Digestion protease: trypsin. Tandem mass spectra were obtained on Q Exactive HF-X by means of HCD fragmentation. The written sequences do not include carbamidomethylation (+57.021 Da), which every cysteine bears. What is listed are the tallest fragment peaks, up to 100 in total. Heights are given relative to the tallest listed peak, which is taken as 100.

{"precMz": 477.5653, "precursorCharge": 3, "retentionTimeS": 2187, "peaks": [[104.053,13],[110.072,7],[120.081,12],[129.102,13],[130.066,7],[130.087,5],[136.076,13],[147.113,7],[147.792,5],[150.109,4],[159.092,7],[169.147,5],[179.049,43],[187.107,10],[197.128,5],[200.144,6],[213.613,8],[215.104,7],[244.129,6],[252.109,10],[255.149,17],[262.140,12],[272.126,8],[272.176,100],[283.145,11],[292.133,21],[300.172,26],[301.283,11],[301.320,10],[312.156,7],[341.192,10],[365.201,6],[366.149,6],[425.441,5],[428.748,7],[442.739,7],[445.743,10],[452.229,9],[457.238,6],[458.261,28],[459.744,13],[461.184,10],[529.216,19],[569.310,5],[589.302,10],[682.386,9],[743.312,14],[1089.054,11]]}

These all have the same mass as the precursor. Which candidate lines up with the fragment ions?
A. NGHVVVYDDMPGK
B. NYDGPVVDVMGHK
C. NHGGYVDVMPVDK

C (NHGGYVDVMPVDK). Matching the b and y ions to the spectrum gives 1 for A, 3 for B and 8 for C.

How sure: 99%
Ions assigned:
y1+: 147.11
y2+: 262.14
y4+: 458.26
y5+: 589.30
b2+: 252.11
b4+: 366.15
b5+: 529.22
b7+: 743.31
y1-H2O+: 129.10
y1-NH3+: 130.09
y2-H2O+: 244.13
internal PVD: 312.16
imm. M: 104.05
imm. H: 110.07
imm. Y: 136.08